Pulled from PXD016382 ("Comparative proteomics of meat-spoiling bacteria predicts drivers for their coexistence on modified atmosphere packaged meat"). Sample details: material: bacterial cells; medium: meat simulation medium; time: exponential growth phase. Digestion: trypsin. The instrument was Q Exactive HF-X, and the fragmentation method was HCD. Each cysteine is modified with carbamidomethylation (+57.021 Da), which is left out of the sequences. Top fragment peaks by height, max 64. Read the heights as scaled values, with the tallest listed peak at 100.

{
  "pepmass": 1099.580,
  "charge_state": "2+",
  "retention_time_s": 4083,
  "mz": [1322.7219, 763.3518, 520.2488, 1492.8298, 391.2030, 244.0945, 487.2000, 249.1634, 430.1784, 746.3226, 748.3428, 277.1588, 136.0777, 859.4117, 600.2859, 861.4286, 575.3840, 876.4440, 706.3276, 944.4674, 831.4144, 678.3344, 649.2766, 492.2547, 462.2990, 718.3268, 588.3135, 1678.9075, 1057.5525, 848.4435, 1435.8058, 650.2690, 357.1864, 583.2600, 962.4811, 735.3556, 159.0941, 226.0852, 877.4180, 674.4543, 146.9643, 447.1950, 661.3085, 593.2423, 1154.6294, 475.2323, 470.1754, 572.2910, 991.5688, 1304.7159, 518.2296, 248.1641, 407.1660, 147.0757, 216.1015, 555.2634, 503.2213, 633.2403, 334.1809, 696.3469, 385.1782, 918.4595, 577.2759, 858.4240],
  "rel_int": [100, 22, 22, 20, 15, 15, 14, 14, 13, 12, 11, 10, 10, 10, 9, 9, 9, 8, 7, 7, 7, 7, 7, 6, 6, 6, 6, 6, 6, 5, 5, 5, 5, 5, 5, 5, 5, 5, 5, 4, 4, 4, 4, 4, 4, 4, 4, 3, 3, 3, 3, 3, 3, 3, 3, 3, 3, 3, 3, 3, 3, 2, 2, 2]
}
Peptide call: YINEWGIPAYDAMVLTLTK
Conf.: 0.99
Calculated monoisotopic mass: 2197.1129 Da | Backbone bonds with an ion: 12 of 18 | From protein: Aspartyl/glutamyl-tRNA(Asn/Gln) amidotransferase subunit B (gatB, A0A1D2LXJ6) | Observed mass: 2197.145 Da
Assignments:
- 1322.7219: y12+
- 763.3518: b6+
- 520.2488: b4+
- 1492.8298: y14+
- 391.2030: b3+
- 244.0945: int NE
- 487.2000: int NEWG
- 249.1634: a2+
- 430.1784: int NEW
- 746.3226: b6-NH3+
- 277.1588: b2+
- 136.0777: Y immonium
- 859.4117: b7-NH3+
- 575.3840: y5+
- 876.4440: b7+
- 706.3276: b5+
- 678.3344: a5+
- 649.2766: int PAYDAM
- 492.2547: a4+
- 462.2990: y4+
- 1678.9075: y15+
- 848.4435: a7+
- 1435.8058: y13+
- 735.3556: a6+
- 159.0941: W immonium
- 226.0852: int NE-H2O
- 674.4543: y6+
- 447.1950: int PAYD
- 1154.6294: y10+
- 991.5688: y9+
- 1304.7159: y12-H2O+
- 518.2296: int PAYDA
- 248.1641: y2+
- 216.1015: int NE-CO
- 503.2213: b4-NH3+
- 858.4240: b7-H2O+